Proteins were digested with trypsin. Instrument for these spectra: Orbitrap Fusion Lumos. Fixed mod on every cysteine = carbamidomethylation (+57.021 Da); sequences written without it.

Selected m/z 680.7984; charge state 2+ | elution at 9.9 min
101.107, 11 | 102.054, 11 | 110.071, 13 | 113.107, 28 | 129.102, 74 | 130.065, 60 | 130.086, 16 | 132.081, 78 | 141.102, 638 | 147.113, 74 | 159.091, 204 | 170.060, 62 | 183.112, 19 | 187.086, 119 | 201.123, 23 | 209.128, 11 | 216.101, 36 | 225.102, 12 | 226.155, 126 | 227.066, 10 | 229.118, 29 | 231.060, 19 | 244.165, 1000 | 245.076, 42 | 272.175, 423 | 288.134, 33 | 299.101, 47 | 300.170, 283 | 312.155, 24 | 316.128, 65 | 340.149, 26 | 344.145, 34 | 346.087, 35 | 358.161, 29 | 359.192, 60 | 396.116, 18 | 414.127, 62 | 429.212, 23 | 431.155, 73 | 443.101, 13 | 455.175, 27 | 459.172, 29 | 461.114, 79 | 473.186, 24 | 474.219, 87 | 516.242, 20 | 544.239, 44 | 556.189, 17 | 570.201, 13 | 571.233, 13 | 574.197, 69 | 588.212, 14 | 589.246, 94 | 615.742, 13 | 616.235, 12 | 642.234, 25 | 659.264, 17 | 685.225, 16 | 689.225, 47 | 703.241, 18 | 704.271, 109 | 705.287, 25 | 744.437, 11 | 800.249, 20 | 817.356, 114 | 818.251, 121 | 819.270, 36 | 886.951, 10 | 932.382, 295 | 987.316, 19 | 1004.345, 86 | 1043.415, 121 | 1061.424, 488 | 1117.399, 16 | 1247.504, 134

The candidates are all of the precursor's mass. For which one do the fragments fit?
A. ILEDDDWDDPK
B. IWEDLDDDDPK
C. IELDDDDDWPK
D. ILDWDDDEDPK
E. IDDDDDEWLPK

Which one? B, IWEDLDDDDPK. Matched b and y fragment ions: 5 for A, 13 for B, 3 for C, 4 for D and 9 for E.

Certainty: high
Ions assigned: 101.107 is imm. K | 102.054 is imm. E | 129.102 is y1-H2O | 130.086 is y1-NH3 | 147.113 is y1 | 159.091 is imm. W | 201.123 is int DL-CO | 226.155 is y2-H2O | 227.066 is int ED-H2O | 229.118 is int DL | 231.060 is int DD | 244.165 is y2 | 245.076 is int ED | 272.175 is a2 | 288.134 is int WE-CO | 300.170 is b2 | 316.128 is int WE | 340.149 is int EDL-H2O | 344.145 is int DLD | 346.087 is int DDD | 358.161 is int EDL | 359.192 is y3 | 429.212 is b3 | 431.155 is int WED | 459.172 is int DLDD | 461.114 is int DDDD | 473.186 is int EDLD | 474.219 is y4 | 516.242 is a4 | 544.239 is b4 | 571.233 is y5-H2O | 589.246 is y5 | 615.742 is y10-NH3 2+ | 704.271 is y6 | 817.356 is y7 | 932.382 is y8 | 1043.415 is y9-H2O | 1061.424 is y9 | 1247.504 is y10